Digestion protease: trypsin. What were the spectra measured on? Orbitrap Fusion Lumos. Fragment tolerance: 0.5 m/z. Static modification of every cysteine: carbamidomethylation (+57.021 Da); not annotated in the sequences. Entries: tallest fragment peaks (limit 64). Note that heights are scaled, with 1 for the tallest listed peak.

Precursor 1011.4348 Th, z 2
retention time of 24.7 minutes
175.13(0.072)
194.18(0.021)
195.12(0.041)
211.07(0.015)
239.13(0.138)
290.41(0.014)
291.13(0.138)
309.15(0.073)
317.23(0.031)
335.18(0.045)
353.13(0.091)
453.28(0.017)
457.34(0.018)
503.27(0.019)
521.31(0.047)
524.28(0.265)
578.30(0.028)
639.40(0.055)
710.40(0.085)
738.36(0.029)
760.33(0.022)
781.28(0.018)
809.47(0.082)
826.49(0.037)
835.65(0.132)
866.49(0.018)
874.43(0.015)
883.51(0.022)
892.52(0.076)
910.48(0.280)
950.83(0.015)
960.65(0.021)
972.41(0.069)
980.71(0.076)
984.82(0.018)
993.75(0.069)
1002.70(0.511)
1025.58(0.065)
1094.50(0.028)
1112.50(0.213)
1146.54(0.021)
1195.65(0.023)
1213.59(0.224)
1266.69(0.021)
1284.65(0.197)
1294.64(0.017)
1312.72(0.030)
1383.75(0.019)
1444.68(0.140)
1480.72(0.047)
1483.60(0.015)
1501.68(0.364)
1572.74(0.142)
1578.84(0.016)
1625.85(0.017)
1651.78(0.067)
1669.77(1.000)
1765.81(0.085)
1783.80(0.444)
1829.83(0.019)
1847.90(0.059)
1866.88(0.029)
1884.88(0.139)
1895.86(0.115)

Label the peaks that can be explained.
{"175.13": "y1", "453.28": "y3", "524.28": "y4", "639.40": "y5", "710.40": "y6", "1025.58": "y9", "1284.65": "y12", "1444.68": "y13", "1501.68": "y14", "1572.74": "y15", "1669.77": "y16", "835.65": "y16++", "1783.80": "y17", "1884.88": "y18", "239.13": "b2", "353.13": "b3", "521.31": "b5", "578.30": "b6", "738.36": "b7", "1312.72": "b13", "1383.75": "b14", "1847.90": "b18", "1266.69": "y12-H2O", "1651.78": "y16-H2O", "826.49": "y16-H2O++", "1765.81": "y17-H2O", "883.51": "y17-H2O++", "1866.88": "y18-H2O", "335.18": "b3-H2O", "503.27": "b5-H2O", "1294.64": "b13-H2O", "1480.72": "b15-H2O", "1829.83": "b18-H2O", "809.47": "y7 or b8", "910.48": "y8 or b9", "1112.50": "y10 or b11", "1213.59": "y11 or b12", "1002.70": "precursor-H2O++"}

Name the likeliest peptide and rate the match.
HTNPAGCATSDTVADAYDR
Estimated confidence: secure

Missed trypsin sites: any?
There are none.

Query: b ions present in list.
b2, b3, b5, b6, b7, b13, b14 and b18.